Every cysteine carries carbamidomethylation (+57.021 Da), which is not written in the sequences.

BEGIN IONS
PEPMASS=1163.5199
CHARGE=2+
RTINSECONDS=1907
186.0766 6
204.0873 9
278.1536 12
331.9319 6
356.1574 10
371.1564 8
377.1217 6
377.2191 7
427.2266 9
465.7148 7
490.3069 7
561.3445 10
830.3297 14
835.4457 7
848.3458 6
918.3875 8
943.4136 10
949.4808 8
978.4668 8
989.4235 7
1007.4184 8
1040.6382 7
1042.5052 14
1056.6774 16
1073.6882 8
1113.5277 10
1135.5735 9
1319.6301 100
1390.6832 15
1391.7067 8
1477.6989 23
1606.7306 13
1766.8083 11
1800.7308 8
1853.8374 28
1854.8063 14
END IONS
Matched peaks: 278.15 y(2), 356.16 b(5)-H2O, 371.16 internal PSGE, 377.22 y(3), 490.31 y(4), 561.34 y(5), 918.39 y(17)-H2O 2+, 949.48 y(8), 1007.42 b(11), 1319.63 y(12), 1390.68 y(13), 1477.70 y(14), 1606.73 y(15), 1766.81 y(16), 1853.84 y(17)
Candidate: ASGGTVSCESAPSGEDCIALVMK [99%]
Chemical formula: C93H156N26O37S3 | Monoisotopic mass: 2325.0287 Da | Precursor error: -1.5 ppm | Share of listed intensity explained: 59% | Backbone bonds with an ion: 11 of 22 | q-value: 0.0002 | Protein: Lactotransferrin (LTF, M3YUR9) | Protein positions: 386-408 | Precursor neutral mass: 2325.025 Da | Residues whose order the peaks leave open: A1-V6, P12-E15, D16-I18, M22-K23

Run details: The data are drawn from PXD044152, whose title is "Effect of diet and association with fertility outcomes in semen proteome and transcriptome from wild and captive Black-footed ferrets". Sample species: Mustela nigripes. The sample: material: semen (pooled by diet group); method: C18 nanoLC 60 min, Orbitrap Exploris 480, data-dependent acquisition. Digested with trypsin.